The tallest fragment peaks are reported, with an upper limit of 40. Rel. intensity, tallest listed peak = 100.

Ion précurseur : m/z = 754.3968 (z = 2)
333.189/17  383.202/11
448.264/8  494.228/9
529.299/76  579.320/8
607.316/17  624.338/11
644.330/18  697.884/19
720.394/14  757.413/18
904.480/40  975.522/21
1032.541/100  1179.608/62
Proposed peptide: LGSAFGAFLDPVADK (99%)
Molecular formula: C70H106N16O21; Precursor error: +4.8 ppm; Share of listed intensity explained: 75%; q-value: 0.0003
Fragment ions: y10+ = 1032.54 | y5+ = 529.30 | y11+ = 1179.61 | y8+ = 904.48 | y9+ = 975.52 | y6+ = 644.33 | y7+ = 757.41

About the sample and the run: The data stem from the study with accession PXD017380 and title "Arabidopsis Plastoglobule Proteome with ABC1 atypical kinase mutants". Species of origin: Arabidopsis thaliana. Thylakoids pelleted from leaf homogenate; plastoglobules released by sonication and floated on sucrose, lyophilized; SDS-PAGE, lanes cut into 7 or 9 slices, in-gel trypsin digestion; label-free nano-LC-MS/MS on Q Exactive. Sample conditions: strain: Col-0; time: 2.5 weeks growth; medium: soil, 16 hour photoperiod. Protease for the digest: trypsin. Measured on Q Exactive.